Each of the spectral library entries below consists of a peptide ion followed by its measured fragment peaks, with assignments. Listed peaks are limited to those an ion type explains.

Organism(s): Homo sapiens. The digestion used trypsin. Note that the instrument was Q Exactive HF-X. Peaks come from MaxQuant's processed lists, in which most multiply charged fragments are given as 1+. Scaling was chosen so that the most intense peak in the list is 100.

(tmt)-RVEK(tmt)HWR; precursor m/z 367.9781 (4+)
102.055 | 8 [imm E]
110.072 | 64 [imm H]
112.087 | 8 [imm R-17]
159.092 | 33 [imm W]
175.120 | 39 [y1]
193.640 | 7 [b1^2]
230.171 | 90 [intact tag]
361.199 | 24 [y2]
468.314 | 6 [b2-17]
498.259 | 13 [y3]
586.389 | 6 [a3]
614.384 | 13 [b3]
855.518 | 10 [y4]
954.619 | 10 [b4-17]
966.549 | 9 [y5-18]
1080.707 | 41 [a5]
1108.703 | 13 [b5]
1468.891 | 100 [p]
Assignment confidence: 99%

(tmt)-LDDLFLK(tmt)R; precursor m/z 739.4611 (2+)
120.081 | 19 [imm F]
175.119 | 27 [y1]
230.171 | 95 [intact tag]
315.260 | 9 [a1]
343.255 | 10 [b1]
458.282 | 16 [b2]
573.310 | 27 [b3]
686.394 | 8 [b4]
833.463 | 8 [b5]
905.616 | 32 [y5]
1020.643 | 20 [y6]
1135.670 | 5 [y7]
1477.919 | 100 [p]
Assignment confidence: 99%

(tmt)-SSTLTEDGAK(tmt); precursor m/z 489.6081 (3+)
102.055 | 27 [imm E]
173.056 | 8 [int(DG)]
203.103 | 13 [int(TE-28)]
230.171 | 100 [intact tag]
231.098 | 9 [int(TE)]
317.203 | 12 [b1]
376.277 | 94 [y1]
404.235 | 23 [b2]
447.314 | 24 [y2]
477.288 | 20 [a3]
487.273 | 22 [b3-18]
505.283 | 87 [b3]
590.373 | 16 [a4]
601.353 | 6 [y4-18]
618.365 | 57 [b4]
701.405 | 24 [b5-18]
719.416 | 12 [b5]
730.395 | 5 [y5-18]
748.406 | 5 [y5]
Assignment confidence: 99%

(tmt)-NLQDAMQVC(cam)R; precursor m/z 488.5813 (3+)
101.071 | 19 [imm Q]
104.053 | 40 [imm M]
133.043 | 13 [imm C(cam)]
158.093 | 14 [y1-17]
175.119 | 68 [y1]
230.171 | 97 [intact tag]
260.107 | 21 [int(MQ)]
316.219 | 12 [a1]
318.124 | 31 [y2-17]
335.151 | 23 [y2]
344.214 | 93 [b1]
429.303 | 23 [a2]
434.219 | 37 [y3]
457.298 | 62 [b2]
545.251 | 21 [y4-17]
562.278 | 51 [y4]
585.357 | 23 [b3]
683.358 | 17 [b4-17]
693.319 | 34 [y5]
700.385 | 100 [b4]
771.422 | 21 [b5]
879.384 | 11 [y7]
Assignment confidence: 99%